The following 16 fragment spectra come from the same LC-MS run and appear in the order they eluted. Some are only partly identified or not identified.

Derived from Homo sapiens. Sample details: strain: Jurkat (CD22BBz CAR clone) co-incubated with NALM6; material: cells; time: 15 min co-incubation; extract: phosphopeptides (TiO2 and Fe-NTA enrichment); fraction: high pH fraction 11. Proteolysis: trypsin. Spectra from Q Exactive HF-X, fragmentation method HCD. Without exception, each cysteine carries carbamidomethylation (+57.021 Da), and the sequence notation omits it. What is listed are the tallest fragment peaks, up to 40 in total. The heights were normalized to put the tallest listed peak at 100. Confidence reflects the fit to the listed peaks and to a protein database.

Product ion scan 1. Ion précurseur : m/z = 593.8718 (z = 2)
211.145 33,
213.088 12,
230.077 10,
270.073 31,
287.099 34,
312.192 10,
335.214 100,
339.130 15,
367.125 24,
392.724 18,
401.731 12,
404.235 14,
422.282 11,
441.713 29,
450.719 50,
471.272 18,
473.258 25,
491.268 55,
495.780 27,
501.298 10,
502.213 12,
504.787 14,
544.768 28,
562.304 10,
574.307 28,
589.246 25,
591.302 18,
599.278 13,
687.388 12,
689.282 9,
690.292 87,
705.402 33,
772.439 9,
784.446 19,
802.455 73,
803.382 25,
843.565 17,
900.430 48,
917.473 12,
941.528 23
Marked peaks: y4 502.213, y5 599.278, y8 941.528, y8^2 471.272, y5-H3PO4 501.298, y8-H3PO4 843.565, y8-H3PO4^2 422.282
Candidates, best first:
1) K[Label:2H(4)]IPLK[Label:2H(4)]PS[Phospho]PSK[Label:2H(4)] | 15%
2) K[Label:2H(4)]IPLK[Label:2H(4)]PSPS[Phospho]K[Label:2H(4)] | 15%
The fragments leave the site open.

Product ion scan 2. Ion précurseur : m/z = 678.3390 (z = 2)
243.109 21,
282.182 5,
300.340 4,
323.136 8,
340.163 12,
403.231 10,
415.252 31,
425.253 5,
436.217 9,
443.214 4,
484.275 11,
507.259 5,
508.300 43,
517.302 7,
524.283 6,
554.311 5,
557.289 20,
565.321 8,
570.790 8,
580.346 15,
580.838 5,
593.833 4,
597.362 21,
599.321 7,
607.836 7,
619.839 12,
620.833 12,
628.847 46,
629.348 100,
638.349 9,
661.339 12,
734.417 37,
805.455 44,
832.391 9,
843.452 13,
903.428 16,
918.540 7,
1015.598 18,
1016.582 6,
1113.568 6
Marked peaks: y3 415.252, y6 832.391, y7 903.428, y9 1113.568, y9^2 557.289, b3 243.109, b4 340.163, b6 524.283, b7 661.339, y4-H3PO4 484.275, y5-H3PO4 597.362, y6-H3PO4 734.417, y7-H3PO4 805.455, y7-H3PO4^2 403.231, y7-H2O^2 443.214, y8-H3PO4 918.540, y9-H3PO4 1015.598, y9-H3PO4^2 508.300, y10-H3PO4^2 565.321, y11-H3PO4^2 593.833, b4-NH3 323.136, b5-NH3 436.217, b6-NH3 507.259, b9-H3PO4 843.452, precursor-H3PO4^2 629.348, internal PIA 282.182
Candidates, best first:
1) AGNPIAHIS[Phospho]PHR[Label:13C(6)] | 99%
Source protein: Mitogen-activated protein kinase kinase kinase kinase 1 (MAP4K1, Q92918)

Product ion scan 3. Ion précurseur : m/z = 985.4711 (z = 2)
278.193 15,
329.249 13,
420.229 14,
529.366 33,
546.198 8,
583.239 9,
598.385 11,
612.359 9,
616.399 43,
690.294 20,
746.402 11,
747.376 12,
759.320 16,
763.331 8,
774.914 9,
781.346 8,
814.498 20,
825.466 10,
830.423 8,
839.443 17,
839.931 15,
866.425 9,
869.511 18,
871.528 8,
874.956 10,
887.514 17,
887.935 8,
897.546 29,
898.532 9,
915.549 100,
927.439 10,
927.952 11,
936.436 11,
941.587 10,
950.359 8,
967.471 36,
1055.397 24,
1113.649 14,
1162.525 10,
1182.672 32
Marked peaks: y7 690.294, y10 1055.397, b3 329.249, b5 529.366, b6 616.399, b8 814.498, b9 915.549, b11 1113.649, y8-H3PO4 759.320, b6-H2O 598.385, b12-H3PO4 1182.672
Candidates, best first:
1) K[Label:2H(4)]PVTVSPTTPTS[Phospho]PTEGEAS | 90%
Source protein: Cytoplasmic dynein 1 light intermediate chain 1 (DYNC1LI1, Q9Y6G9)

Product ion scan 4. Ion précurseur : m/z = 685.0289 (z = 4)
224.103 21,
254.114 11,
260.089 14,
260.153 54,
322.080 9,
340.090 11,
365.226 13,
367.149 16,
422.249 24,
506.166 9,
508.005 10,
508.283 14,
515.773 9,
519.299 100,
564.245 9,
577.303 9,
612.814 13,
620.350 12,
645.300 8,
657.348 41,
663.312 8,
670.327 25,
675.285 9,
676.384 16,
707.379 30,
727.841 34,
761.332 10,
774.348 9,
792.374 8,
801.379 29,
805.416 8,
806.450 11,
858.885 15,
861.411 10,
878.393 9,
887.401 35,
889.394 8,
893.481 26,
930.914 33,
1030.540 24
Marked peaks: y3 365.226, y4 422.249, y5 519.299, y5^2 260.153, y6 620.350, y7 707.379, y8 806.450, y9 893.481, y10 1030.540, y10^2 515.773, y12^2 612.814, y13^2 670.327, y14^2 727.841, y15^2 801.379, y16^2 858.885, y17^2 887.401, y18^2 930.914, y15-H2O^2 792.374, y17-H2O^2 878.393, b3-H3PO4 322.080, b5-H3PO4 506.166, internal SGD 260.089
Candidates, best first:
1) AT[Phospho]S[Phospho]PSSSVSGDFDDGHHSVSTPGPSR[Label:13C(6)] | 30%
2) ATS[Phospho]PS[Phospho]SSVSGDFDDGHHSVSTPGPSR[Label:13C(6)] | 30%
3) ATS[Phospho]PSS[Phospho]SVSGDFDDGHHSVSTPGPSR[Label:13C(6)] | 15%
4) ATS[Phospho]PSSS[Phospho]VSGDFDDGHHSVSTPGPSR[Label:13C(6)] | 10%
The fragments leave the site open.
Source protein: Protein polybromo-1 (PBRM1, Q86U86)

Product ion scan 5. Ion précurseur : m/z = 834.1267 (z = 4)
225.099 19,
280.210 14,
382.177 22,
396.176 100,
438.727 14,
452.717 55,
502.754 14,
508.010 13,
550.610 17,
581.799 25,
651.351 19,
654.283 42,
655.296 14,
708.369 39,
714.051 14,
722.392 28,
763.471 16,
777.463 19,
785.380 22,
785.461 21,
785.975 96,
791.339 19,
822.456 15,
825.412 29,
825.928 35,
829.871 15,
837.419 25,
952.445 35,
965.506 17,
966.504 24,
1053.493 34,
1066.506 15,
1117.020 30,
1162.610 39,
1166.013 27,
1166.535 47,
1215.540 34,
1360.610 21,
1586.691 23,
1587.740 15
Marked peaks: y2 280.210, y5 651.351, y6 722.392, y7 837.419, y8 952.445, y9 1053.493, y12 1360.610, y14 1586.691, y20^2 1166.013, y21^2 1215.540, b2 225.099, b6 654.283, b7 791.339, b7^2 396.176, b8^2 452.717, y19-H3PO4^2 1066.506, y20-H3PO4^2 1117.020, y21-H3PO4^2 1166.535, b15-H3PO4^2 825.412, precursor-NH3^4 829.871
Candidates, best first:
1) HSSDINHLVTQGR[Label:13C(6)]ES[Phospho]PEGSYTDDANQEVR[Label:13C(6)] | 95%
Source protein: Formin-binding protein 1-like (FNBP1L, Q5T0N5)

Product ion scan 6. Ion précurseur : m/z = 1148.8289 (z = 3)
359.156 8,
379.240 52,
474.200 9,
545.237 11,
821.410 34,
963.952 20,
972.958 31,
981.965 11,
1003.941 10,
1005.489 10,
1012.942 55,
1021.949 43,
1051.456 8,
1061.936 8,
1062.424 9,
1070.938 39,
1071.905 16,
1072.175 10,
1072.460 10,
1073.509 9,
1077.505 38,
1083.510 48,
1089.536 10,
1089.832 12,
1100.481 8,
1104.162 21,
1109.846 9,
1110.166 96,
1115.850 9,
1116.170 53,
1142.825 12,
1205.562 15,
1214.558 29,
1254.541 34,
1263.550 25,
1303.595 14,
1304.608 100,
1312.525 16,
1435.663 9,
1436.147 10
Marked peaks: y3 379.240, y20^2 1070.938, y25^2 1312.525, b4 474.200, b5 545.237, b8 821.410, b10 1005.489, b13 1304.608, y20-H3PO4^2 1021.949, y20-H2O^2 1061.936, y20-NH3^2 1062.424, y25-H3PO4^2 1263.550, precursor-H3PO4^3 1116.170, precursor-H2O^3 1142.825, internal SAEA 359.156
Candidates, best first:
1) WSAEASGK[Label:2H(4)]PSPSDPGSGTATMMNSSS[Phospho]R[Label:13C(6)]GSS[Phospho]PTR[Label:13C(6)] | 10%
2) WSAEASGK[Label:2H(4)]PSPSDPGSGTATMMNSS[Phospho]SR[Label:13C(6)]GSS[Phospho]PTR[Label:13C(6)] | 10%
3) WSAEASGK[Label:2H(4)]PSPSDPGSGTATMMNS[Phospho]SSR[Label:13C(6)]GSS[Phospho]PTR[Label:13C(6)] | 10%
4) WSAEASGK[Label:2H(4)]PSPSDPGS[Phospho]GTATMMNSSSR[Label:13C(6)]GSS[Phospho]PTR[Label:13C(6)] | 10%
The fragments leave the site open.

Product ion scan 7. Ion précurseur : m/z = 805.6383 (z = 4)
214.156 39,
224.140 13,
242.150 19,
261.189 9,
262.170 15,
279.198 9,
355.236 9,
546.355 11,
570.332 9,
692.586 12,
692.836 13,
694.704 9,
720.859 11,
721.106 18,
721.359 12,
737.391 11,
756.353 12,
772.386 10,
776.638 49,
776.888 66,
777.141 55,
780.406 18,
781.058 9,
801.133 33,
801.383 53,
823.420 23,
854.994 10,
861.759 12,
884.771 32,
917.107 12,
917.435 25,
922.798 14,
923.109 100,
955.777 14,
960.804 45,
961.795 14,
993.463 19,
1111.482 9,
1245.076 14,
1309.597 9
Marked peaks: y2 279.198, y5 546.355, y16^2 854.994, y16^3 570.332, y19^3 694.704, y20^3 737.391, y21^3 780.406, y22^3 823.420, y23^3 861.759, y24^3 917.435, y25^3 955.777, y26^3 993.463, b2 242.150, b3 355.236, y2-H2O 261.189, y2-NH3 262.170, b2-H2O 224.140, a2 214.156, precursor-H2O^4 801.133, precursor-NH3^4 801.383
Candidates, best first:
1) QLLDS[Phospho]DEEQEEDEGR[Label:13C(6)]NR[Label:13C(6)]APELGAPGIQK[Label:2H(4)] | 90%
Source protein: Protein timeless homolog (TIMELESS, Q9UNS1)

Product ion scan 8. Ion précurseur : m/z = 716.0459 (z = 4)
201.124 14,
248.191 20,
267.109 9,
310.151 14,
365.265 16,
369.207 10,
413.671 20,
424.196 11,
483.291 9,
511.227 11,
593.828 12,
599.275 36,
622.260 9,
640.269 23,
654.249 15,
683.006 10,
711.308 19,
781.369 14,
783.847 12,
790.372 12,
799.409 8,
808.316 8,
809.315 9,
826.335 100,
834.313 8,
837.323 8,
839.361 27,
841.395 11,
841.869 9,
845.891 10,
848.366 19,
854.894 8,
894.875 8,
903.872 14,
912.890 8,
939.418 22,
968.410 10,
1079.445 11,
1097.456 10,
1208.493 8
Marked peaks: y2 248.191, y5 599.275, y7 841.395, b3 310.151, b4 424.196, b5 511.227, b6 640.269, b7 711.308, b8 826.335, b8^2 413.671, b9 939.418, y13-H3PO4^2 783.847, y14-H3PO4^2 848.366, y15-H3PO4^2 912.890, b6-H2O 622.260, b8-NH3 809.315, internal EH 267.109
Candidates, best first:
1) TAHNSEADLEES[Phospho]FNEHELEPSS[Phospho]PK[Label:2H(4)] | 85%
2) TAHNSEADLEES[Phospho]FNEHELEPS[Phospho]SPK[Label:2H(4)] | 15%
The fragments leave the site open.
Source protein: PHD finger protein 6 (PHF6, Q8IWS0)

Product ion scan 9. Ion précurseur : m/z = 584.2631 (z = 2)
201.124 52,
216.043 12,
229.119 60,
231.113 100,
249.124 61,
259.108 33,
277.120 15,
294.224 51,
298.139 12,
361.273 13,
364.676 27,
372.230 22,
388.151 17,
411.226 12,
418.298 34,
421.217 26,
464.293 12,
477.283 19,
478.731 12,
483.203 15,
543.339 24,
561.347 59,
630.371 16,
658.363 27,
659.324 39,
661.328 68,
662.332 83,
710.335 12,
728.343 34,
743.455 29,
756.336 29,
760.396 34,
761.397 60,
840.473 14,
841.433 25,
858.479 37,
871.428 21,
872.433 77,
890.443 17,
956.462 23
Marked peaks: y2 294.224, y5 659.324, b2 229.119, y4-H3PO4 464.293, y5-H3PO4 561.347, y6-H3PO4 728.343, y6-H3PO4^2 364.676, y7-H3PO4 841.433, y7-H3PO4^2 421.217, y8-H3PO4 956.462, y8-H3PO4^2 478.731, b4-H3PO4 411.226, a2 201.124
Candidates, best first:
1) IDIS[Phospho]PST[Phospho]LR[Label:13C(6)] | 70%
2) IDIS[Phospho]PS[Phospho]TLR[Label:13C(6)] | 30%
The fragments leave the site open.
Source protein: Bcl-2-associated transcription factor 1 (BCLAF1, Q9NYF8)

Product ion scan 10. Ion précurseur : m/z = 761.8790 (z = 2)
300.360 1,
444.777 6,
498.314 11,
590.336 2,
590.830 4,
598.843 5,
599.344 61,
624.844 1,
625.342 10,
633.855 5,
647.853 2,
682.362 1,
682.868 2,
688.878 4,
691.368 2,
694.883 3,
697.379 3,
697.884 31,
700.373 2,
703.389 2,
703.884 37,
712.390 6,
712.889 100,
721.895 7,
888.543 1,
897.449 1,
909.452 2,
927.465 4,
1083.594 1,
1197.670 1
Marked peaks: y4 498.314, y7 888.543, y7^2 444.777, y10 1197.670, y10^2 599.344, y9-NH3 1083.594, y10-H2O^2 590.336, y10-NH3^2 590.830, y11-H3PO4^2 633.855, b9-H3PO4 927.465, precursor-H3PO4^2 712.889, internal PPDR[Label:13C(6)]ID 700.373
Candidates, best first:
1) ASS[Phospho]PPDR[Label:13C(6)]IDIFGR[Label:13C(6)] | 45%

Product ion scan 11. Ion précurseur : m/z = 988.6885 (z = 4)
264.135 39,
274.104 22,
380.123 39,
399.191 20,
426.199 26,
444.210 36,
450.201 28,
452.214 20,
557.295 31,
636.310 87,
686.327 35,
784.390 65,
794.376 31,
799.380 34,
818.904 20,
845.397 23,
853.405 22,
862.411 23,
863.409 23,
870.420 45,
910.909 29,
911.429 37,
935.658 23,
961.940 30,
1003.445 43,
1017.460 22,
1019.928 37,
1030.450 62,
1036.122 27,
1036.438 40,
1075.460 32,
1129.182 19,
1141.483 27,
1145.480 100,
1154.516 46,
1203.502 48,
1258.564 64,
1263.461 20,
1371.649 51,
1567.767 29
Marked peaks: y5 636.310, y7 870.420, y8 1030.450, y9 1145.480, y10 1258.564, y11 1371.649, y11^2 686.327, y13 1567.767, y13^2 784.390, y17^2 1019.928, y19^2 1141.483, y14-H3PO4^2 818.904, y15-H3PO4^2 862.411, internal PTT[Phospho] 380.123
Candidates, best first:
1) STPTT[Phospho]PQGK[Label:2H(4)]PETTFLDQGCSS[Phospho]PVLIDCPHPNCNK[Label:2H(4)] | 35%
2) ST[Phospho]PTTPQGK[Label:2H(4)]PETTFLDQGCSS[Phospho]PVLIDCPHPNCNK[Label:2H(4)] | 15%
3) STPTTPQGK[Label:2H(4)]PETT[Phospho]FLDQGCSS[Phospho]PVLIDCPHPNCNK[Label:2H(4)] | 10%
4) STPTTPQGK[Label:2H(4)]PET[Phospho]TFLDQGCSS[Phospho]PVLIDCPHPNCNK[Label:2H(4)] | 10%
The fragments leave the site open.

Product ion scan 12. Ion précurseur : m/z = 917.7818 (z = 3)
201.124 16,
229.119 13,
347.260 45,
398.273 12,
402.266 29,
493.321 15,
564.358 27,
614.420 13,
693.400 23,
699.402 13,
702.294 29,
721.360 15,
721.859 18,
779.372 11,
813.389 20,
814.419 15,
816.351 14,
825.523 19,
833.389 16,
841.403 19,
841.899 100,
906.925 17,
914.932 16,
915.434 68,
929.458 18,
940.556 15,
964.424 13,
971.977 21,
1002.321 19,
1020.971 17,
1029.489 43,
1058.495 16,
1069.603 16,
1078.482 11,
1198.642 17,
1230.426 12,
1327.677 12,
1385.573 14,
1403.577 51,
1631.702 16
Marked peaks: none
Candidates, best first: unknown

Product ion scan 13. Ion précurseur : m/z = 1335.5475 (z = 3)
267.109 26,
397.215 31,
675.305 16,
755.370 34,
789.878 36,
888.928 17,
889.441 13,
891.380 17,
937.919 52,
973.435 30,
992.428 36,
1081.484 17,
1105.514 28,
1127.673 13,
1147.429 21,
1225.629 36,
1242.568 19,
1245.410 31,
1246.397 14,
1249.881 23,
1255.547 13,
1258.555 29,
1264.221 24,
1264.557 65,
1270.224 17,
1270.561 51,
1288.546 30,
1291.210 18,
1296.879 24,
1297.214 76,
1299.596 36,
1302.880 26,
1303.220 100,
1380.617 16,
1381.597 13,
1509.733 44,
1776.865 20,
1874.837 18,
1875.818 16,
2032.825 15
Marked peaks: y3 397.215, y5 675.305, y7 891.380, y8 992.428, y9 1105.514, y10 1242.568, y11 1299.596, y13 1509.733, y13^2 755.370, y16 1874.837, y16^2 937.919, y17^2 973.435, y19^2 1081.484, y24^2 1380.617, b2 267.109, b10 1245.410, y14-H3PO4^2 789.878, y16-H3PO4 1776.865, y16-H3PO4^2 888.928, b10-H3PO4 1147.429, b18-H3PO4 2032.825, precursor-H3PO4^3 1302.880, precursor-H3PO4^3 iso1 1303.220
Candidates, best first:
1) HETS[Phospho]DHEAEEPDCIISEAPTS[Phospho]PLGHLTSEYDTDR[Label:13C(6)] | 60%
2) HET[Phospho]SDHEAEEPDCIISEAPTS[Phospho]PLGHLTSEYDTDR[Label:13C(6)] | 25%
The fragments leave the site open.
Source protein: Dynamin-binding protein (DNMBP, Q6XZF7)

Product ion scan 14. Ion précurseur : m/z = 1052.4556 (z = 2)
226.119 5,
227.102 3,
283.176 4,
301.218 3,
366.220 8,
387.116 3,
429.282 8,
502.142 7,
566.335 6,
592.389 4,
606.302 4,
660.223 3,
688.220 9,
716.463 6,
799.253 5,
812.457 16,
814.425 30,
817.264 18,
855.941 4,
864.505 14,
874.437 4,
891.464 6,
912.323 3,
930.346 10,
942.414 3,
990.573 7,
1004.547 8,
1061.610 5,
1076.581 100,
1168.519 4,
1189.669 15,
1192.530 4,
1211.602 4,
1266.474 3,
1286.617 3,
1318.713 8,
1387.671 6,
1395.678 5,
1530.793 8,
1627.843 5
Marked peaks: y3 366.220, y5 566.335, y8 864.505, y10 1076.581, y11 1189.669, y12 1318.713, y16-H2O^2 942.414, b4-H3PO4 387.116, b5-H3PO4 502.142, b6-H3PO4 688.220, b7-H3PO4 817.264, b8-H3PO4 930.346
Candidates, best first:
1) DSS[Phospho]DDWEIPDGQITVGQR[Label:13C(6)] | 50%
2) DS[Phospho]SDDWEIPDGQITVGQR[Label:13C(6)] | 35%
The fragments leave the site open.
Source protein: Serine/threonine-protein kinase B-raf (BRAF, P15056)

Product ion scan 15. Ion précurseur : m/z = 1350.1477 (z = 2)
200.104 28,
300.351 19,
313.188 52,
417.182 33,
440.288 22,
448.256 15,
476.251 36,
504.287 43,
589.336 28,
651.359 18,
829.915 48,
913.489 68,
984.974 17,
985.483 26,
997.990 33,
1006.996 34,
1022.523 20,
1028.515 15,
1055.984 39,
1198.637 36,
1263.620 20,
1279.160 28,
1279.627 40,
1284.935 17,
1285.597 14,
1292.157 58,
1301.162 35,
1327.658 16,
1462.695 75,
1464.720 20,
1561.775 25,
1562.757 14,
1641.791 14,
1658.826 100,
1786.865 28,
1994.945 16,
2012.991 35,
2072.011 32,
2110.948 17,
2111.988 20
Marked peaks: y8 913.489, y9 1028.515, y12 1327.658, y13 1464.720, y14 1561.775, y15 1658.826, y15^2 829.915, y19 2110.948, y19^2 1055.984, b2 200.104, b3 313.188, b4 476.251, b5 589.336, y15-NH3 1641.791, y19-H3PO4 2012.991, y19-H3PO4^2 1006.996, a4 448.256, precursor-H3PO4^2 1301.162
Candidates, best first:
1) AQLYLPSTS[Phospho]PPHEGLDGFAQELSR[Label:13C(6)] | 70%
2) AQLYLPS[Phospho]TSPPHEGLDGFAQELSR[Label:13C(6)] | 15%
The fragments leave the site open.
Source protein: Centrobin (CNTROB, Q8N137)

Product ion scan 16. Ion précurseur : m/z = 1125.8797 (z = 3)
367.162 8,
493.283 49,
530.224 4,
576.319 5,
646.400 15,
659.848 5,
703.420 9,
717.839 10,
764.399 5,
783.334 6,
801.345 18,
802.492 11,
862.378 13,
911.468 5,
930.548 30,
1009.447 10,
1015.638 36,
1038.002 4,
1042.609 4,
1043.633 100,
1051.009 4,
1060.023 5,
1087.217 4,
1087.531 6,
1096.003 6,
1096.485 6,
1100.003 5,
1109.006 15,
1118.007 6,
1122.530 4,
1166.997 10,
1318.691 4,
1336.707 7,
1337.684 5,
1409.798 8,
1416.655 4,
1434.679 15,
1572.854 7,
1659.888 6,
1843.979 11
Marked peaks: y5 493.283, y8 862.378, y9 1009.447, y10 1122.530, y14 1434.679, y14^2 717.839, y22^2 1166.997, b6 646.400, b7 703.420, b8 802.492, b9 930.548, b10 1043.633, b14 1409.798, b15 1572.854, b16 1659.888, y6-H3PO4 576.319, y8-H3PO4 764.399, y9-H3PO4 911.468, y14-H3PO4 1336.707, y14-H2O 1416.655, y22-H3PO4^2 1118.007, b18-H3PO4 1843.979, a10 1015.638, internal PPGD 367.162, internal PPGDY 530.224
Candidates, best first:
1) R[Label:13C(6)]VVLGDGVQLPPGDYSTT[Phospho]PGGTLFSTT[Phospho]PGGTR[Label:13C(6)] | 65%
2) R[Label:13C(6)]VVLGDGVQLPPGDYST[Phospho]TPGGTLFSTT[Phospho]PGGTR[Label:13C(6)] | 10%
3) R[Label:13C(6)]VVLGDGVQLPPGDYS[Phospho]TTPGGTLFSTT[Phospho]PGGTR[Label:13C(6)] | 10%
The fragments leave the site open.